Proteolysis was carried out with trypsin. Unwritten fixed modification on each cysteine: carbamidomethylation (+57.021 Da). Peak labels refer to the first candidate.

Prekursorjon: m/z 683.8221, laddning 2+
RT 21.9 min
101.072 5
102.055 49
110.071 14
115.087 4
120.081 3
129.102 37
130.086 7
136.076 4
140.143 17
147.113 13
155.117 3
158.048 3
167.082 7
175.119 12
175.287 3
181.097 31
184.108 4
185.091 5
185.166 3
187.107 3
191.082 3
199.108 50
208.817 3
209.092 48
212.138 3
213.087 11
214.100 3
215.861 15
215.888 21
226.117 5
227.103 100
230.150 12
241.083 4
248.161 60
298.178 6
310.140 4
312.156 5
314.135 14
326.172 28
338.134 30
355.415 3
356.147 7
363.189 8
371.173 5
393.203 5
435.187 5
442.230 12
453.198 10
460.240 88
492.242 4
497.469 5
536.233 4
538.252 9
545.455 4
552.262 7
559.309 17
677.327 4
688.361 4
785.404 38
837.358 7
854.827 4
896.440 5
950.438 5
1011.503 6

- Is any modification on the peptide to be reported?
  No reportable modification.

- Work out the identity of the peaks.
  y(1) = 147.113, y(2) = 248.161, y(3) = 363.189, y(4) = 460.240, y(5) = 559.309, y(7) = 785.404, y(7)^2 = 393.203, y(9) = 1011.503, b(2) = 227.103, b(3) = 356.147, b(4) = 453.198, y(1)-18 = 129.102, y(1)-17 = 130.086, y(2)-18 = 230.150, y(4)-18 = 442.230, y(8)-18 = 896.440, b(2)-18 = 209.092, b(3)-18 = 338.134, b(4)-18 = 435.187, a(1) = 102.055, a(2) = 199.108, internal PD-28 = 185.091, internal PD = 213.087, internal VPD = 312.156, internal PDT = 314.135, internal PEV = 326.172, internal PEVPD = 538.252

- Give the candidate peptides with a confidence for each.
  EPEPEPEVPDTK
ID confidence: near certain, 99%
Could also be: nothing close

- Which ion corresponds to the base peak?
  The ion b(2) accounts for m/z 227.103: the first 2 residues (EP), charge 1+.

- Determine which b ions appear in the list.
  b2, b3 and b4.

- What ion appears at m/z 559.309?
  At m/z 559.309 the ion is y(5), which denotes the last 5 residues (VPDTK), charge 1+.